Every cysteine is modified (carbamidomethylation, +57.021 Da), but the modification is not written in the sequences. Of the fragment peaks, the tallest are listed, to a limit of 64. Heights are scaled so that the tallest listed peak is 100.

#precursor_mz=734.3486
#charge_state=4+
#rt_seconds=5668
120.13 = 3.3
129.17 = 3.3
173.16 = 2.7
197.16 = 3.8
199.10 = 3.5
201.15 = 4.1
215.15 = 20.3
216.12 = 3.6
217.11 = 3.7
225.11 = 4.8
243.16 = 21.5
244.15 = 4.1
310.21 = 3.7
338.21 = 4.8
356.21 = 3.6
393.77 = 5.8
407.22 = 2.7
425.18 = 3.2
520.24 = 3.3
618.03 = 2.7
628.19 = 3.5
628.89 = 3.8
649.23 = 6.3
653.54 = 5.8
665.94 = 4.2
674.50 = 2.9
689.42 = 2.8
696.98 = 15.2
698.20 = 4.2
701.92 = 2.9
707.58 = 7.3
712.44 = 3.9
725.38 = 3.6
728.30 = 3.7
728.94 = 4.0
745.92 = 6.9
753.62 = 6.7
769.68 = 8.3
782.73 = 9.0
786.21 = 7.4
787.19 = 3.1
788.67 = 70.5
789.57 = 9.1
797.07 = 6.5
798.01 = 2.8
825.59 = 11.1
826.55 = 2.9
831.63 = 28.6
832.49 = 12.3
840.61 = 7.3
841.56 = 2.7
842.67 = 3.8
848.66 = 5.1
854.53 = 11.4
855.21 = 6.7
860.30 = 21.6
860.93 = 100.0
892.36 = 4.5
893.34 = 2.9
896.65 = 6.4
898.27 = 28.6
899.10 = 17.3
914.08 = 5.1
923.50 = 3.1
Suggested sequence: ELISEGADVNVKDFAGW[+31.9898]TALHEACNR
How sure: favoured
Neutral mass: 2933.365 Da
Assigned peaks: y4 (520.24), y5 +E (649.23), y13++ (782.73), y20+++ (769.68), y21+++ +G (788.67), y23+++ +SE (860.30), y24+++ +I (898.27), b2 +EL (243.16), b3 +I (356.21), y23-H2O+++ (854.53), b4-H2O (425.18), a2 (215.15), y22+++ or y14-H2O++ (831.63), imm. F (120.13)

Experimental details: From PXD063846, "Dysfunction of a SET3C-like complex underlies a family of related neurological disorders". The specimen is from Mus musculus. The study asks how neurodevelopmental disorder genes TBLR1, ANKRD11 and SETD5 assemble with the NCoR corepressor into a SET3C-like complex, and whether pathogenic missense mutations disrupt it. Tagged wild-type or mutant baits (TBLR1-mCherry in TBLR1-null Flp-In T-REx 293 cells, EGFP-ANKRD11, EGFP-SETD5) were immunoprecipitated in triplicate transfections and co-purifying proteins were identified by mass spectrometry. Sample details: material: cells; treatment: bait: wild-type EGFP-ANKRD11. The digest was prepared with trypsin. Ion dissociation was performed by HCD. The fragment scans are low resolution (about ±0.5 m/z).